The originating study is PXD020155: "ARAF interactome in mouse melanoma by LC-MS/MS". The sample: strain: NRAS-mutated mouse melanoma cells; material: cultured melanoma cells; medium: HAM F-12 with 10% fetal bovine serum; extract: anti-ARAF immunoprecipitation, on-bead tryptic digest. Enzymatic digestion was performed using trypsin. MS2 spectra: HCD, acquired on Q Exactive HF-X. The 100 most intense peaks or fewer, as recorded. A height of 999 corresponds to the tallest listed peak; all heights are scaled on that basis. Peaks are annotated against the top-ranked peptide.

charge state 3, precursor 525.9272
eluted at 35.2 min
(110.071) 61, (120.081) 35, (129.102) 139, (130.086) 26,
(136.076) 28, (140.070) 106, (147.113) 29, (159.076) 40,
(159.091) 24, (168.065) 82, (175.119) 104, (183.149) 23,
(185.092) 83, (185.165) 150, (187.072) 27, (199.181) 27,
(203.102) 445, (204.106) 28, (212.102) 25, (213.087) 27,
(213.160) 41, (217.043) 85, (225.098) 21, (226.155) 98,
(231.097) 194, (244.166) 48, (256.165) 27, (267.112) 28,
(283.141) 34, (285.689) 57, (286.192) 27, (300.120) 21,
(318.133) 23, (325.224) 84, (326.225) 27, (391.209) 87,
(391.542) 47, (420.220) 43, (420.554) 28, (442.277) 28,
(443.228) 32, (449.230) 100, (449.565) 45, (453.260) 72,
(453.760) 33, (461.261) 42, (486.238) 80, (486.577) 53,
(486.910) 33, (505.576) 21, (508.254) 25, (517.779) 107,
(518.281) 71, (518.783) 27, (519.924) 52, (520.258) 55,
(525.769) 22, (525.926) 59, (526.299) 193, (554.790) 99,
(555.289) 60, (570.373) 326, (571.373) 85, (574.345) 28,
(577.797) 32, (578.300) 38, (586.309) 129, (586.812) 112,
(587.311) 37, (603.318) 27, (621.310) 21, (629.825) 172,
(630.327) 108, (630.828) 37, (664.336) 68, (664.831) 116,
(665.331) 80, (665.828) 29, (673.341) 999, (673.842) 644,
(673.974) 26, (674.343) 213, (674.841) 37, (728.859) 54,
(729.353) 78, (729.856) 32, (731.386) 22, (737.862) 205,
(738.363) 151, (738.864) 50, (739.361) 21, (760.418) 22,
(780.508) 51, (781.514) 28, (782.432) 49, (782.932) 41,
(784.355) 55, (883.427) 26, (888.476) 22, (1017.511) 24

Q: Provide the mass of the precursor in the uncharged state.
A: 1574.760 Da = 3 × (m/z − 1.00728).

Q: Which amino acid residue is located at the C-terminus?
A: That is arginine (R).

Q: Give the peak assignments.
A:
175.119,y1
453.260,y6^2
517.779,y7^2
586.309,y8^2
629.825,y9^2
420.220,y9^3
673.341,y10^2
449.230,y10^3
737.862,y11^2
231.097,b2
318.133,b3
461.261,y3-NH3
574.345,y4-NH3
760.418,y5-NH3
888.476,y6-NH3
577.797,y8-NH3^2
621.310,y9-NH3^2
664.336,y10-H2O^2
664.831,y10-NH3^2
728.859,y11-H2O^2
729.353,y11-NH3^2
213.087,b2-H2O
300.120,b3-H2O
203.102,a2
519.924,precursor-H2O^3
525.926,precursor^3
225.098,int. SH
110.071,imm(H)
120.081,imm(F)
159.091,imm(W)
204.106,a2 iso1
420.554,y9^3 iso1
449.565,y10^3 iso1
453.760,y6^2 iso1
518.281,y7^2 iso1
518.783,y7^2 iso2
520.258,precursor-H2O^3 iso1
578.300,y8-NH3^2 iso1
586.812,y8^2 iso1
587.311,y8^2 iso2
630.327,y9^2 iso1
630.828,y9^2 iso2
665.331,y10-NH3^2 iso1
665.828,y10-NH3^2 iso2
673.842,y10^2 iso1
674.343,y10^2 iso2
674.841,y10^2 iso3
729.856,y11-NH3^2 iso1
738.363,y11^2 iso1
738.864,y11^2 iso2
739.361,y11^2 iso3

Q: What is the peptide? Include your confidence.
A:
1. TESSHEQWLFRR (secure, 99%)